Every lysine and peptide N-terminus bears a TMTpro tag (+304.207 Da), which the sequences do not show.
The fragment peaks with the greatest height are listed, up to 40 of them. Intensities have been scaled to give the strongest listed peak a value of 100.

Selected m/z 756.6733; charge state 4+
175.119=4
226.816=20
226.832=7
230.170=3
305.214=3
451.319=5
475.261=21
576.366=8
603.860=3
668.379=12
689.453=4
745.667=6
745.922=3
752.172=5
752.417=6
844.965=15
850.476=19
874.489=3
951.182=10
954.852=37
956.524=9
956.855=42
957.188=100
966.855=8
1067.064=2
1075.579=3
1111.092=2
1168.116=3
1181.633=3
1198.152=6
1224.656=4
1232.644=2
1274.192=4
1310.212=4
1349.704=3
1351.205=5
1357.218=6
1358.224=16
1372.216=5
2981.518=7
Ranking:
  TAVINAASGRQTVDEALKDAQTR | good
Mods: only the fixed ones
Monoisotopic mass: 3022.6657 Da
Explained intensity: 28%
Cleavages seen: 9 of 22
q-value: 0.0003
Protein match: Maltose/maltodextrin-binding periplasmic protein (malE, P0AEX9)
Location: 371-393
Precursor neutral mass: 3022.664 Da
Fragment assignments:
- 475.261: y4
- 850.476: b19^3
- 844.965: b14^2
- 668.379: y9^2
- 576.366: b3
- 752.417: p-NH3^4
- 752.172: p-H2O^4
- 1224.656: y20^2
- 689.453: b4
- 1274.192: y21^2
- 175.119: y1
- 603.860: y8^2
- 1075.579: y17^2
- 1168.116: y19^2
- 305.214: tag ion
- 1111.092: y18^2
- 1067.064: y17-NH3^2

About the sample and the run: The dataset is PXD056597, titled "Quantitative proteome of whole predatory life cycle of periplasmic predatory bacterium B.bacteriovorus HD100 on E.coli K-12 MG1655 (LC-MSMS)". Biological source: Bdellovibrio bacteriovorus HD100. The proteins underwent trypsin digestion. Analysis was carried out on Orbitrap Fusion Lumos.